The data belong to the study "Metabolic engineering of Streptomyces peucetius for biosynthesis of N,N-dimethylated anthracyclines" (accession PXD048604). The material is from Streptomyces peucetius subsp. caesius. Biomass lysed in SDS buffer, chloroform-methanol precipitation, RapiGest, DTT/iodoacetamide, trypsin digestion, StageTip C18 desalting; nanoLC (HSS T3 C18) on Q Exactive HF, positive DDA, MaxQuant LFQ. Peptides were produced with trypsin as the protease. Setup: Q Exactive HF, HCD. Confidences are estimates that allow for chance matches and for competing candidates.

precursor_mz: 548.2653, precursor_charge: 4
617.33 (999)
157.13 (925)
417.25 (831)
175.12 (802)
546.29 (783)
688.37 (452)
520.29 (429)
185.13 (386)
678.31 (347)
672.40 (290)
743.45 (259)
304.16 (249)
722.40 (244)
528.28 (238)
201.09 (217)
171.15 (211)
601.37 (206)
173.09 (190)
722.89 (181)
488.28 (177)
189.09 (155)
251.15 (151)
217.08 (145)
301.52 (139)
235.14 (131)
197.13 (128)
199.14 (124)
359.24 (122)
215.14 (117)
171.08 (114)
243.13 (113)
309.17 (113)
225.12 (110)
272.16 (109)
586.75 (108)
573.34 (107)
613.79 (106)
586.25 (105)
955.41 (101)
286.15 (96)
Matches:
  ALSEGTDKHSAEEFAAELER - confident
Mods: none; Molecular formula: C92H144N26O36; Theoretical neutral mass: 2189.0237 Da; Precursor mass error: +3.8 ppm; Backbone bonds with an ion: 10 of 19; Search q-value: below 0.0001; Order not shown by the fragments: A1-L2, E4-E12
Assigned peaks:
175.12 y1 +R
304.16 y2 +E
417.25 y3 +L
546.29 y4 +E
617.33 y5 +A
688.37 y6 +A
185.13 b2 +AL
272.16 b3 +S
613.79 b12++
678.31 b13++ +E
286.15 y2-H2O
528.28 y4-H2O
157.13 a2
173.09 internal-AE-CO
189.09 internal-SE-CO
201.09 internal-AE
215.14 internal-EL-CO
217.08 internal-SE
225.12 internal-EL-H2O
243.13 internal-EL